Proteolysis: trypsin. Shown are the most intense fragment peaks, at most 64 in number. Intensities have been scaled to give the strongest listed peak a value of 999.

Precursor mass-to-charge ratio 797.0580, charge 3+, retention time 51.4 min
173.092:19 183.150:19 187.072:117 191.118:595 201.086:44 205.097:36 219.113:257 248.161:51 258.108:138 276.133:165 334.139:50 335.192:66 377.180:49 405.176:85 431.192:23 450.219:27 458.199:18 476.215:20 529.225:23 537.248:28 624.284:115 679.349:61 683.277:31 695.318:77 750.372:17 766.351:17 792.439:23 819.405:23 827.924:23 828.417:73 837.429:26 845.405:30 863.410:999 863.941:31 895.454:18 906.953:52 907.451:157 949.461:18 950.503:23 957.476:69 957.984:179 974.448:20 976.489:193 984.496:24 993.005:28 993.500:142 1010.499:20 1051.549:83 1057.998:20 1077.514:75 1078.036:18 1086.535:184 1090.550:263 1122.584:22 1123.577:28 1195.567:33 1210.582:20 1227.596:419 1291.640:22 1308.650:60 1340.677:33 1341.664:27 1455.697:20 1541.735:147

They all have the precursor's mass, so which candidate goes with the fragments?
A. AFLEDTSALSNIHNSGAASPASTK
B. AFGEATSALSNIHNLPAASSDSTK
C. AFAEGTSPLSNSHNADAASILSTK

B, sequence AFGEATSALSNIHNLPAASSDSTK. Compare the matched b and y ions: 4 for A, 21 for B and 6 for C.

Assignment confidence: confident, 99%
Labelled peaks:
y9 863.410
a2 191.118
y12 1227.596
y11 1090.550
b2 219.113
y10 976.489
b3 276.133
y15 1541.735
internal-GEA 258.108
internal-GE 187.072
y6 624.284
b4 405.176
y7 695.318
y22-NH3(2+) 1077.514
y19(2+) 957.476
y3 335.192
y18(2+) 906.953
y2 248.161
internal-FGE 334.139
a4 377.180
internal-EA 201.086
internal-FG 205.097
y13 1340.677
y9-H2O 845.405
y5 537.248
y20(2+) 993.005
y4 450.219
y20-NH3(2+) 984.496
y16-NH3(2+) 819.405
y16(2+) 827.924
internal-PAASSD 529.225
b5 476.215
y12-NH3 1210.582
internal-AT 173.092
b5-H2O 458.199
y8 766.351